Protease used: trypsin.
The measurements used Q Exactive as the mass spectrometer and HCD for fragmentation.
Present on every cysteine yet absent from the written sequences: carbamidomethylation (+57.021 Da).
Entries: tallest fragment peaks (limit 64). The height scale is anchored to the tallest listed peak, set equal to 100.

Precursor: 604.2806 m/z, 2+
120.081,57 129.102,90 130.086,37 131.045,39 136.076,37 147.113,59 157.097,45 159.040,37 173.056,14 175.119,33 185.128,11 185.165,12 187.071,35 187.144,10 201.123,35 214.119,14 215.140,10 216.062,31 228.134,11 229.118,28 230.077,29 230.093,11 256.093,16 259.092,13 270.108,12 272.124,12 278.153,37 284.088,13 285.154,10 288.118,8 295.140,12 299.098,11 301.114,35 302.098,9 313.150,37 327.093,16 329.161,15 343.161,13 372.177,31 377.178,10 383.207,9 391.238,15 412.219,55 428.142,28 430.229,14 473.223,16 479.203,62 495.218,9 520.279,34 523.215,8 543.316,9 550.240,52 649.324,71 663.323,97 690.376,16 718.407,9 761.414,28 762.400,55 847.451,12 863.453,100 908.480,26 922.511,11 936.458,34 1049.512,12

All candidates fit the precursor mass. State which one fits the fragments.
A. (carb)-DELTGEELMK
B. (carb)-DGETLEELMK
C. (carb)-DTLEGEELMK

Answer: B

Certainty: strong, 85%
What each peak is:
- 129.10: y1-H2O
- 130.09: y1-NH3
- 131.05: a1
- 147.11: y1
- 159.04: b1
- 216.06: b2
- 270.11: GET-H2O internal
- 278.15: y2
- 288.12: GET internal
- 327.09: b3-H2O
- 372.18: LEE internal
- 391.24: y3
- 428.14: b4-H2O
- 473.22: ETLE internal
- 520.28: y4
- 649.32: y5
- 762.40: y6
- 863.45: y7
- 1049.51: y9